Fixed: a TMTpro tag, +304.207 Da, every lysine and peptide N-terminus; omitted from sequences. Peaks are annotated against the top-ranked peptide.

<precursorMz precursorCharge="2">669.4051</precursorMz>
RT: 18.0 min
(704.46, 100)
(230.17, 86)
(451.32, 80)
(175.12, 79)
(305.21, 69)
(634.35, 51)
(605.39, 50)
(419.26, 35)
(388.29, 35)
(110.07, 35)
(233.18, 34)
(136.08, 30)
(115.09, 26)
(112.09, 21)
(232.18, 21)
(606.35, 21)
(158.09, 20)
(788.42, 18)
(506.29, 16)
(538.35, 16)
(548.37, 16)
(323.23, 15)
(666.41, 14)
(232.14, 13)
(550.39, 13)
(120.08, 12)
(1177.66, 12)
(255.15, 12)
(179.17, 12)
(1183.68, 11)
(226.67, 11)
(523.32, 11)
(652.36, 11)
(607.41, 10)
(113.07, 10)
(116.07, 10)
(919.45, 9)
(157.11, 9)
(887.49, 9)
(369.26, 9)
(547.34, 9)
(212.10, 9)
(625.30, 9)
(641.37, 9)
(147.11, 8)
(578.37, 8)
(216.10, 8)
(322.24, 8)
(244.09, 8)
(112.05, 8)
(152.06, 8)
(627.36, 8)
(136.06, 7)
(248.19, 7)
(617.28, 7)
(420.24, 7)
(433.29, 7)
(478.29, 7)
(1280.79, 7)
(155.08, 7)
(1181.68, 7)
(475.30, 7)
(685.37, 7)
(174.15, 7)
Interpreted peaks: y1 +K 451.32, y2 +V 550.39, y3 +G 607.41, y4 +P 704.46, b1 +N 419.26, b2 +S 506.29, b3 +Q 634.35, b5 +PG 788.42, b6 +V 887.49, a2 478.29, a3 606.35, cleaved tag 305.21
Best hit: NSQPGVK
How sure: near certain, 99%
Lower-ranked matches: none
Modifications: only the fixed ones; Calculated mass: 1336.7960 Da; Precursor error: -0.3 ppm; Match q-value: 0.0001; Taxon: Homo sapiens; Order taken from the database: none

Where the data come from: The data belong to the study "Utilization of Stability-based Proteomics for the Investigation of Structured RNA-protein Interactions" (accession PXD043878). Taxonomy: Homo sapiens. The sample: strain: LNCaP; material: nuclear lysate. Peptides were produced with trypsin as the protease. The peptide ions were fragmented by HCD; the mass spectrometer was Orbitrap Exploris 480.